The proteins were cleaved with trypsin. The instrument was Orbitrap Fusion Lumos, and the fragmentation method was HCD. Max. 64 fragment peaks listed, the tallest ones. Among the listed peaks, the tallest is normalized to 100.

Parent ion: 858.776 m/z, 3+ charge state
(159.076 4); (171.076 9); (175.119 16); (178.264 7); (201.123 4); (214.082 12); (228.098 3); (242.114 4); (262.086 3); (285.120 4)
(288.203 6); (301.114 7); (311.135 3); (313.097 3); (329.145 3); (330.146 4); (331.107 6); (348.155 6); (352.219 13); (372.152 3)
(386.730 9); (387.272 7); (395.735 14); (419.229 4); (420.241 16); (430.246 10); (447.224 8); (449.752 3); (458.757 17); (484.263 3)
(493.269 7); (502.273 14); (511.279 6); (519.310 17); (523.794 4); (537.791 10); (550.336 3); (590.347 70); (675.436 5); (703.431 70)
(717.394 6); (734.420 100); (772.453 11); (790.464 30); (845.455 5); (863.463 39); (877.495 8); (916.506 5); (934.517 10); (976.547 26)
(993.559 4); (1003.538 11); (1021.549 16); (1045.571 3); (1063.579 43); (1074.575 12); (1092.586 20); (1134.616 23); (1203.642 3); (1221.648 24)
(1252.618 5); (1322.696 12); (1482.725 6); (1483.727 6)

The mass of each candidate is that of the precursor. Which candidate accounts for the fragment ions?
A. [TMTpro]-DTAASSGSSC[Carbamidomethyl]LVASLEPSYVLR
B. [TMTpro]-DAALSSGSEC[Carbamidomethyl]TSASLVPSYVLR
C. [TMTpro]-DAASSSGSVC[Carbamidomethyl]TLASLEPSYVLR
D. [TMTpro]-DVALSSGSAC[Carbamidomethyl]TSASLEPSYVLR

[TMTpro]-DVALSSGSAC[Carbamidomethyl]TSASLEPSYVLR, candidate D. Matched fragment ions of the b and y series: 10 for A, 6 for B, 10 for C and 22 for D.

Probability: 0.99
Peak assignments: [(159.076, "int SA"), (175.119, "y1"), (201.123, "int LS"), (262.086, "int C[Carbamidomethyl]T"), (288.203, "y2"), (330.146, "int PSY-18"), (348.155, "int PSY"), (387.272, "y3"), (420.241, "b1"), (447.224, "int PSYV"), (519.310, "b2"), (550.336, "y4"), (590.347, "b3"), (675.436, "a4"), (703.431, "b4"), (717.394, "y6-17"), (734.420, "y6"), (772.453, "b5-18"), (790.464, "b5"), (845.455, "y7-18"), (863.463, "y7"), (877.495, "b6"), (916.506, "b7-18"), (934.517, "b7"), (976.547, "y8"), (993.559, "a8"), (1003.538, "b8-18"), (1021.549, "b8"), (1045.571, "y9-18"), (1063.579, "y9"), (1074.575, "b9-18"), (1092.586, "b9"), (1134.616, "y10"), (1203.642, "y11-18"), (1221.648, "y11"), (1252.618, "b10"), (1322.696, "y12"), (1482.725, "y13"), (1483.727, "y13 M+1")]